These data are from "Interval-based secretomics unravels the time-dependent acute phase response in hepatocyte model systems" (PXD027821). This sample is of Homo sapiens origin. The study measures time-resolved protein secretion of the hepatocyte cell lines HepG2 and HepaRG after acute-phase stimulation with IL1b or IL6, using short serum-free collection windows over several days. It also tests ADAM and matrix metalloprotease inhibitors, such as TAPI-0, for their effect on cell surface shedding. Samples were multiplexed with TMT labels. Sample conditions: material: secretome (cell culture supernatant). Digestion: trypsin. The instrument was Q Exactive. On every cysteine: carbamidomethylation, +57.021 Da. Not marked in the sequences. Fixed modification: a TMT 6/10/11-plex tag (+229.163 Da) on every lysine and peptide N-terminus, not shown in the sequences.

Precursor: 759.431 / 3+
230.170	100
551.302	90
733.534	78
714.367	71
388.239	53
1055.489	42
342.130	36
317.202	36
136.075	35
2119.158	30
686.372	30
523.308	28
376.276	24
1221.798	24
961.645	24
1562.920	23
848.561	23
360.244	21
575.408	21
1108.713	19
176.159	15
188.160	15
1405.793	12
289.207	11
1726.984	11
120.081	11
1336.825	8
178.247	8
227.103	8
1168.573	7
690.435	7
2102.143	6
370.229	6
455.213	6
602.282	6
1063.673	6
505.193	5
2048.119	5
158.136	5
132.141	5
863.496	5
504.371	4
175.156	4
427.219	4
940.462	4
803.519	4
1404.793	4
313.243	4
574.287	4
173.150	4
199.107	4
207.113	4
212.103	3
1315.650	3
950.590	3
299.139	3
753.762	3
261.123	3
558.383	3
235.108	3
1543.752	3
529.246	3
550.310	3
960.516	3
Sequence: SAYYPEDLFIDKK
P(correct): 99%
Mods: only the fixed ones
Share of listed intensity explained: 81%
Backbone bonds with an ion: 11 of 12
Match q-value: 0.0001
Source protein: Glypican-3 (GPC3, P51654)
Protein positions: 359-371
Species: Homo sapiens
Residues the ladder does not order: P5-E6
Annotated peaks:
ion	m/z
imm(F)	120.081
imm(Y)	136.075
internal PE-CO	199.107
internal AY-CO	207.113
internal PE	227.103
intact tag	230.170
internal AY	235.108
internal YP	261.123
a1	289.207
b1	317.202
internal PED	342.130
a2	360.244
b2-H2O	370.229
y1	376.276
b2	388.239
internal PEDL	455.213
internal YPED	505.193
a3	523.308
b3	551.302
internal PEDLF	602.282
a4	686.372
b4	714.367
y2	733.534
parent-NH3(3+)	753.762
y3	848.561
y10(2+)	863.496
b6	940.462
y4	961.645
b7	1055.489
y5	1108.713
b8	1168.573
y6	1221.798
b9	1315.650
y7	1336.825
b11	1543.752
y9	1562.920